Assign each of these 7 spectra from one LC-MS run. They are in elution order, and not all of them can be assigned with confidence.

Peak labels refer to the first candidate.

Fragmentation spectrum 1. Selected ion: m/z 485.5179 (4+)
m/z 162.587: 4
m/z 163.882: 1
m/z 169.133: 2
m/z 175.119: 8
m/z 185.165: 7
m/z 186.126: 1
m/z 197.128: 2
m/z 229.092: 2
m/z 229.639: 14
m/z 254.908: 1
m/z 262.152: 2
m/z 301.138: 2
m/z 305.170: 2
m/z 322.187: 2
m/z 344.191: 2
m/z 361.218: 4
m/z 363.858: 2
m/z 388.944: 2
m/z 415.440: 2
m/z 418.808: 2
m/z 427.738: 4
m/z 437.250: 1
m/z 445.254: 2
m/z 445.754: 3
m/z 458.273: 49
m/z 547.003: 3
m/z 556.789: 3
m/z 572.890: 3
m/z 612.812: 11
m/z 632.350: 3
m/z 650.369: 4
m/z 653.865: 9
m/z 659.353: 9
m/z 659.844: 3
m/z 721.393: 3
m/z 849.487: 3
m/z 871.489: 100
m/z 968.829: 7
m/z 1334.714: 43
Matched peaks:
| m/z | ion |
|---|---|
| 175.119 | y1 +R |
| 262.152 | y2 +S |
| 361.218 | y3 +V |
| 458.273 | y4 +P |
| 229.639 | y4(2+) |
| 229.092 | b2 +NN |
| 632.350 | b11(2+) |
| 1334.714 | b12 +A |
| 344.191 | y3-NH3 |
| 659.353 | y6-NH3 |
| 169.133 | internal-PV-CO |
| 197.128 | internal-PV |
Call: NNEKKPDRLPAAFPVSR [strong, 90%]

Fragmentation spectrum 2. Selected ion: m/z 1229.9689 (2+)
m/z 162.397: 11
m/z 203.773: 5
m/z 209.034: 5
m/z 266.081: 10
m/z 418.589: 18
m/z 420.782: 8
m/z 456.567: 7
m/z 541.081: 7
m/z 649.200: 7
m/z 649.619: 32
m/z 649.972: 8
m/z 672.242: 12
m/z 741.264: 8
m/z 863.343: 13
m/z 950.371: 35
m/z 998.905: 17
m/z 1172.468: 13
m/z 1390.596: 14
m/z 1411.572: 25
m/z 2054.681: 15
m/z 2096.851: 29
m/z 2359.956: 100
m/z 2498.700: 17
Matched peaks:
| m/z | ion |
|---|---|
| 266.081 | y2 +SC(+57.02) |
| 863.343 | y7 |
| 950.371 | y8 +S |
| 1390.596 | y13 |
| 672.242 | b6 |
| 741.264 | b7-H3PO4 |
| 998.905 | b19-H3PO4(2+) |
Call: AC(+57.02)THSDS(+79.97)TEGVGQVSHTMEVSC(+57.02) [moderate, 80%]; else AC(+57.02)THSDST(+79.97)EGVGQVSHTMEVSC(+57.02) [very weak, 5%]; else another sequence or form [very weak, 15%]
Positional isomers that this scan does not fully resolve.

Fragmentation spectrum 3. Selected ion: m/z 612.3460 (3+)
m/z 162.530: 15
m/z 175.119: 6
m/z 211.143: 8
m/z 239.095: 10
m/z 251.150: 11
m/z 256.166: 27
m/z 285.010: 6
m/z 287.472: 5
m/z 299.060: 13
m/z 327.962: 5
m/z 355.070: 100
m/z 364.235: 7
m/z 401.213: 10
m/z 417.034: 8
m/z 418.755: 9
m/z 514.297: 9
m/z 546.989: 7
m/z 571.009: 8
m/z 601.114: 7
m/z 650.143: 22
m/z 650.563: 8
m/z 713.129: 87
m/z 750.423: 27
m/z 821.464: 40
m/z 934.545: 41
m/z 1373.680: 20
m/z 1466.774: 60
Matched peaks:
| m/z | ion |
|---|---|
| 175.119 | y1 +R |
| 401.213 | y3 +PE |
| 514.297 | y4 +L |
| 750.423 | y6 +HV |
| 821.464 | y7 +A |
| 934.545 | y8 +I |
| 1466.774 | y14 |
| 256.166 | b3 +AAL |
Call: AALLGGSTMVIAHVLPER [strong, 90%]

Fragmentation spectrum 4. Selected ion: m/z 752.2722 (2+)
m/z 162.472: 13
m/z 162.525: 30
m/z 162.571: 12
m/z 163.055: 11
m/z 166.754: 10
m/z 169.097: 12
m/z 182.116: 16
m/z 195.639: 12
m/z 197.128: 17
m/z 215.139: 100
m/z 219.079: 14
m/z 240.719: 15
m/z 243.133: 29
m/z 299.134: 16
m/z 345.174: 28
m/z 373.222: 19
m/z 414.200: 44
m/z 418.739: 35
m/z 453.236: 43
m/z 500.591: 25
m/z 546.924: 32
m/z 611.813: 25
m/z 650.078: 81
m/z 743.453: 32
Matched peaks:
| m/z | ion |
|---|---|
| 345.174 | y3 +PTQ |
| 243.133 | b2 +EL |
| 414.200 | y4-H3PO4 |
| 453.236 | b4-H2O |
| 215.139 | a2 |
Call: ELLDMDDC(+57.02)S(+79.97)PTQ [strong, 90%]

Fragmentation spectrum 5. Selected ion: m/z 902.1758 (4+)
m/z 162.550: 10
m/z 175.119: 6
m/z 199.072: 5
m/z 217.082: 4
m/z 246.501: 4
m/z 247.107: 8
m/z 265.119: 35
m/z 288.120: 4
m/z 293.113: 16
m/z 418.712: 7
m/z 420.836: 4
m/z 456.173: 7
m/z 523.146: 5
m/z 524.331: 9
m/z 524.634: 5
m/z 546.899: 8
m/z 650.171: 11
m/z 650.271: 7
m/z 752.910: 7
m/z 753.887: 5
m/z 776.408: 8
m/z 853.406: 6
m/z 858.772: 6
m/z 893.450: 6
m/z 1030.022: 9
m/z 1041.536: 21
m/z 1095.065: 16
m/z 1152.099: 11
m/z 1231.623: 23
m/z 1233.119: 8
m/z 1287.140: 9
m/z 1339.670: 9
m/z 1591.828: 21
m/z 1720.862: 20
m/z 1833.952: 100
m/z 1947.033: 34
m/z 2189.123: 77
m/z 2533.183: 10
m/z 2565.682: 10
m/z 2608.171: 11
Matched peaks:
| m/z | ion |
|---|---|
| 175.119 | y1 +R |
| 524.331 | y4 +IVH |
| 776.408 | y6 +HD |
| 1041.536 | y8 +HQ |
| 752.910 | y12(2+) |
| 1591.828 | y13 +S |
| 1720.862 | y14 +E |
| 1833.952 | y15 +L |
| 1947.033 | y16 +I |
| 2189.123 | y18 +NQ |
| 1095.065 | y18(2+) |
| 1231.623 | y20(2+) +C(+57.02)I |
| 293.113 | b2 +EY |
| 456.173 | b3 +Y |
| 1287.140 | y21-NH3(2+) |
| 265.119 | a2 |
| 199.072 | internal-SE-H2O |
| 217.082 | internal-SE |
| 288.120 | internal-SEA |
Call: EYYSEADASQC(+57.02)INQILESVNHIHQHDIVHR [strong, 90%]

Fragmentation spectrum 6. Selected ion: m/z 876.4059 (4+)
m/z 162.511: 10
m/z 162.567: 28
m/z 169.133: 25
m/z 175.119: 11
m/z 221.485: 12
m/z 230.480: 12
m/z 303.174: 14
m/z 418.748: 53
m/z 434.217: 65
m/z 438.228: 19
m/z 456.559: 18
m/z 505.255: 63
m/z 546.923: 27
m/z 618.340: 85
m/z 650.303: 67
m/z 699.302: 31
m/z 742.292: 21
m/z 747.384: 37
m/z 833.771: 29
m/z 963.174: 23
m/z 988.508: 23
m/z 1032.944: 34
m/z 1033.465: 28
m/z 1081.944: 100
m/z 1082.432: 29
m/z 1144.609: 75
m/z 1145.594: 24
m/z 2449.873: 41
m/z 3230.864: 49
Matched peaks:
| m/z | ion |
|---|---|
| 175.119 | y1 +R |
| 303.174 | y2 +Q |
| 434.217 | y3 +M |
| 505.255 | y4 +A |
| 618.340 | y5 +L |
| 747.384 | y6 +E |
| 438.228 | y7(2+) +Q |
| 988.508 | y8 +L |
| 1144.609 | y10 +GV |
| 699.302 | b6 |
| 1081.944 | b20(2+) |
| 1032.944 | b20-H3PO4(2+) |
Call: DTRPNDQRDGVS(+79.97)PEAGDASNPVGVLQELAMQR [strong, 85%]; else another sequence or form [very weak, 15%]

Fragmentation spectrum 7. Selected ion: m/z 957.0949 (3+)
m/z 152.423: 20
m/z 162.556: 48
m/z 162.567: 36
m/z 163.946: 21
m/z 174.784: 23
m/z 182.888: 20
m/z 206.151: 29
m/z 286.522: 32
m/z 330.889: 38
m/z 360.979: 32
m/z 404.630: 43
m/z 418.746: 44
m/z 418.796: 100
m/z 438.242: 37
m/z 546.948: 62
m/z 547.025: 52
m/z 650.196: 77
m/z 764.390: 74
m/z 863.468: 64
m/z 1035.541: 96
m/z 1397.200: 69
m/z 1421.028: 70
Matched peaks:
| m/z | ion |
|---|---|
| 764.390 | y6 |
| 863.468 | y7 +V |
| 1035.541 | y9 +TA |
Call: SSSFS(+79.97)PVHFDSVDFSQTAVLNNEFK [very weak, 30%]; else S(+79.97)SSFSPVHFDSVDFSQTAVLNNEFK [very weak, 10%]; else SS(+79.97)SFSPVHFDSVDFSQTAVLNNEFK [very weak, 5%]; else SSSFSPVHFDS(+79.97)VDFSQTAVLNNEFK [very weak, 5%]; else another sequence or form [weak, 50%]
Positional isomers that this scan does not fully resolve.

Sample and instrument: The sample was prepared from Carassius carassius. Experimental condition: material: brain; extract: phosphopeptides (TiO2 enrichment). The proteins had been digested by trypsin. The mass spectrometer used for acquisition was Q Exactive.